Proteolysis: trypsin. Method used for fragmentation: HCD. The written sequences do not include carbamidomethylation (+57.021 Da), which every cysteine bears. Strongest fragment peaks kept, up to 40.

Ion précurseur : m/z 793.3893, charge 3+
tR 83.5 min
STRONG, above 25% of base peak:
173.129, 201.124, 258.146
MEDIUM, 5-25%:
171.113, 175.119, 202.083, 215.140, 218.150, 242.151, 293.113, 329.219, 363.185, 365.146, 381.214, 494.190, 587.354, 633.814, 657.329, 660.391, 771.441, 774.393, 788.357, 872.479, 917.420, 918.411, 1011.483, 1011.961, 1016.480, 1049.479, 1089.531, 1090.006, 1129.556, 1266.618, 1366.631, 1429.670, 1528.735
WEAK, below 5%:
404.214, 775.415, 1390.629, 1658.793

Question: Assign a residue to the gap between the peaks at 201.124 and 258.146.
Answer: The match is glycine (G): gap 57.022, residue mass 57.021.

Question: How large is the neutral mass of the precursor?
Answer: 2377.146 Da. Working: subtract the proton mass 1.00728 from the m/z, then multiply by 3.

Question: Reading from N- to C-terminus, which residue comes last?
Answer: K (lysine).

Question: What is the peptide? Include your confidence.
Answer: SIGVSNYEVYHLVEMFEYAK
How sure: 0.99

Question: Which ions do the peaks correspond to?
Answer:
| m/z | ion |
|---|---|
| 171.113 | internal IG |
| 173.129 | a(2) |
| 201.124 | b(2) |
| 202.083 | internal SN |
| 218.150 | y(2) |
| 258.146 | b(3) |
| 293.113 | internal YE |
| 365.146 | internal SNY |
| 381.214 | y(3) |
| 494.190 | internal SNYE |
| 633.814 | y(10)^2 |
| 657.329 | y(5) |
| 788.357 | y(6) |
| 917.420 | y(7) |
| 1011.483 | y(16)^2 |
| 1016.480 | y(8) |
| 1089.531 | y(18)^2 |
| 1129.556 | y(9) |
| 1266.618 | y(10) |
| 1429.670 | y(11) |
| 1528.735 | y(12) |